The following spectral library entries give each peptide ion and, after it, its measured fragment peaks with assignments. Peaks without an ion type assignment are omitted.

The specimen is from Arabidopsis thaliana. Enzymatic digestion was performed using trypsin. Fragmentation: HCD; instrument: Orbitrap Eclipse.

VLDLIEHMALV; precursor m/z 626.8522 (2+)
```
mz 104.052 | i 5 | id Imm-M
mz 110.070 | i 9 | id Imm-H
mz 118.085 | i 11 | id y1
mz 185.164 | i 100 | id a2
mz 213.159 | i 32 | id b2
mz 231.170 | i 20 | id y2
mz 328.186 | i 47 | id b3
mz 410.733 | i 10 | id b7²⁺
mz 570.309 | i 18 | id y5
mz 820.459 | i 20 | id b7
mz 925.504 | i 12 | id y8
mz 951.490 | i 20 | id b8
mz 1022.531 | i 47 | id b9
mz 1040.542 | i 22 | id y9
```
Est. probability: 0.99